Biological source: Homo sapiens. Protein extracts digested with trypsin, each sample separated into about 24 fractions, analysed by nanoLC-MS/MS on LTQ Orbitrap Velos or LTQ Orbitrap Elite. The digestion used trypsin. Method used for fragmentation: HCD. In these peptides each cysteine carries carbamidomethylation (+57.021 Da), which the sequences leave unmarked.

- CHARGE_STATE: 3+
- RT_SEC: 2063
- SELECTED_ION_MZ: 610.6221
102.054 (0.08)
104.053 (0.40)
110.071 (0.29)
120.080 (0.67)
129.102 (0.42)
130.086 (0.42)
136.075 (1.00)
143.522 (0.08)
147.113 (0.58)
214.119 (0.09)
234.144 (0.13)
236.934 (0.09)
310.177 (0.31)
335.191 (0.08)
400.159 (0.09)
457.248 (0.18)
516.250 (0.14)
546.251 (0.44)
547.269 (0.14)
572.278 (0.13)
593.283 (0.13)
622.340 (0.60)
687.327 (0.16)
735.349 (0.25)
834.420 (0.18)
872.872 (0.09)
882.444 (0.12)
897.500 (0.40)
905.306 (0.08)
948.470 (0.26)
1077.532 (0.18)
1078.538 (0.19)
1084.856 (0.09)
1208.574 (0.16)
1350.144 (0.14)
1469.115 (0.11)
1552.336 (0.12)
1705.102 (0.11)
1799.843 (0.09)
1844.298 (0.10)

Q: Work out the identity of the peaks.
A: 136.075 immonium Y, 120.080 immonium F, 622.340 b(6), 147.113 y(1), 130.086 y(1)-NH3, 129.102 y(1)-H2O, 104.053 immonium M, 310.177 y(2), 110.071 immonium H, 948.470 y(7), 735.349 y(5), 1078.538 b(10)-NH3, 1077.532 b(10)-H2O, 834.420 y(6), 457.248 y(3), 687.327 b(12)^2+, 234.144 b(5)-H2O^2+, 572.278 y(4), 882.444 b(8), 214.119 NV internal, 102.054 immonium E

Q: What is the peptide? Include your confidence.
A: GLRGTHMENVYDFYK
Probability correct: 0.99

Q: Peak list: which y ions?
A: y1, y2, y3, y4, y5, y6 and y7.

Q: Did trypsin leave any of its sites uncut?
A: missed=1; after R3.

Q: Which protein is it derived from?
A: Hydroxymethylglutaryl-CoA synthase, mitochondrial (HMGCS2, P54868), residues 229 to 243.

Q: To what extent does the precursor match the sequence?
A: The computed m/z is 610.6262; the error is therefore -6.7 ppm.